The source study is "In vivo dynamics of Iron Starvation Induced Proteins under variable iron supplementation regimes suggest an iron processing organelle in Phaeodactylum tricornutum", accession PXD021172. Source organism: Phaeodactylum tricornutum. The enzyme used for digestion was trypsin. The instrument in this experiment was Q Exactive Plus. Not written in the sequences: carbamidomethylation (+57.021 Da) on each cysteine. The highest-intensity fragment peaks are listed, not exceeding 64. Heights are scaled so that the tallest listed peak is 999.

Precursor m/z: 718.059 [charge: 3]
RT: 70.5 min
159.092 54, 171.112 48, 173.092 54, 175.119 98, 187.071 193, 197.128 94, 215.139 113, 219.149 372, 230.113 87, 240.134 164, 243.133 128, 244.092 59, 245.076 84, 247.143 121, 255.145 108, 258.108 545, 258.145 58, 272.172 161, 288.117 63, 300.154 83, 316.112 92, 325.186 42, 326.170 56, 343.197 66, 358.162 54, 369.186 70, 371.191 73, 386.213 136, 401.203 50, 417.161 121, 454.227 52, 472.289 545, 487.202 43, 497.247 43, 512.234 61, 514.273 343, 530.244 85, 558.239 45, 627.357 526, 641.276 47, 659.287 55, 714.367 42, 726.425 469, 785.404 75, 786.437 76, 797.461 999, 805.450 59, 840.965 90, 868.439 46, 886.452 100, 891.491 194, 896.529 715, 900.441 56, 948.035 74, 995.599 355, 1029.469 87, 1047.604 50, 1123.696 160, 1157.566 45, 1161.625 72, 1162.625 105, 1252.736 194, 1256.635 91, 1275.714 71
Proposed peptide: AGELTADEIEKVVAVIQNPR [99%]
Modified residues: none | Molecular formula: C93H158N26O32 | Matched intensity: 76% | Organism: Phaeodactylum tricornutum
Peaks accounted for: internal-VA (171.112), internal-TA (173.092), y1 (175.119), internal-GE (187.071), internal-LT-18 (197.128), internal-LT (215.139), a3 (230.113), internal-EK-18 (240.134), internal-EL (243.133), internal-DE (245.076), y2-17 (255.145), b3 (258.108), internal-EK (258.145), y2 (272.172), internal-TAD (288.117), internal-GEL (300.154), internal-ADE (316.112), a4 (343.197), internal-DEI (358.162), y3-17 (369.186), b4 (371.191), y3 (386.213), internal-GELT (401.203), internal-TADE (417.161), b5-18 (454.227), internal-DEIE (487.202), y4-17 (497.247), y4 (514.273), y5 (627.357), y6 (726.425), y7 (797.461), y14(2+) (805.450), y15(2+) (840.965), y16(2+) (891.491), y8 (896.529), y17(2+) (948.035), y9 (995.599), b10 (1029.469), y10 (1123.696), b11 (1157.566), y11 (1252.736), b12 (1256.635)